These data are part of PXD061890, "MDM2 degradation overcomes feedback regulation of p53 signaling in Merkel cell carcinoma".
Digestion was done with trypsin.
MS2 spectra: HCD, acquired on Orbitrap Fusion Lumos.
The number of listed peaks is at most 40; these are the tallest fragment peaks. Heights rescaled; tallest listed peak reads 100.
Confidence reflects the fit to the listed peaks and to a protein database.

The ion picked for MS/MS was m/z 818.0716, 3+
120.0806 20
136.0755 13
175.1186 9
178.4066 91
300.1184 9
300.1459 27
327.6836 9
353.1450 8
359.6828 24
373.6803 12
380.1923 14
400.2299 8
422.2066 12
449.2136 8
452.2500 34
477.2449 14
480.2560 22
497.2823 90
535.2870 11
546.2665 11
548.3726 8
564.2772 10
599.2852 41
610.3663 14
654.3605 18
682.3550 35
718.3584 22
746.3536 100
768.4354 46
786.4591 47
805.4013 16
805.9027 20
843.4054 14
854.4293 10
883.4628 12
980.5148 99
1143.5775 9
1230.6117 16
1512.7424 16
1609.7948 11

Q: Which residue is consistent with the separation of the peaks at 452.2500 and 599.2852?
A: The distance between the peaks is 147.0352, which fits the residue mass of methionine (M) with oxidation, 147.0354.

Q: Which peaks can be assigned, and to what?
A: y1 +R 175.1186 | y3 +PQ 400.2299 | y4 +P 497.2823 | y5 +L 610.3663 | y7 +SA 768.4354 | y8 +D 883.4628 | y9 +P 980.5148 | y10 +Y 1143.5775 | y11 +S 1230.6117 | y14 +PGQ 1512.7424 | y15 +P 1609.7948 | y15++ 805.4013 | b1 +[+304.2071]-M[+15.9949] 452.2500 | b2 +M[+15.9949] 599.2852 | b3 +F 746.3536 | b4 +P 843.4054 | y4-NH3 480.2560 | b2-CH4SO 535.2870 | b3-CH4SO 682.3550 | a3 718.3584 | PDS internal 300.1184 | PPGQ internal 380.1923 | PPPGQ internal 477.2449 | PPPGQS internal 564.2772 | immonium F 120.0806 | immonium Y 136.0755 | y15++ M+1 805.9027

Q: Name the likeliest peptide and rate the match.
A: [+304.2071]-M[+15.9949]M[+15.9949]FPPPGQSYPDSALPPQR
Posterior probability: 99%

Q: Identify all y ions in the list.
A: y1, y3, y4, y5, y7, y8, y9, y10, y11, y14 and y15.

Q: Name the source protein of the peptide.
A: cTAGE family member 15 (CTAGE15, A4D2H0), residues 607 to 625; the same sequence is also encoded elsewhere (other genes: 3).

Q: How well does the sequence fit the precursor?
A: +1.7 ppm, based on a calculated m/z of 818.0702.

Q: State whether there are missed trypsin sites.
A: None were missed.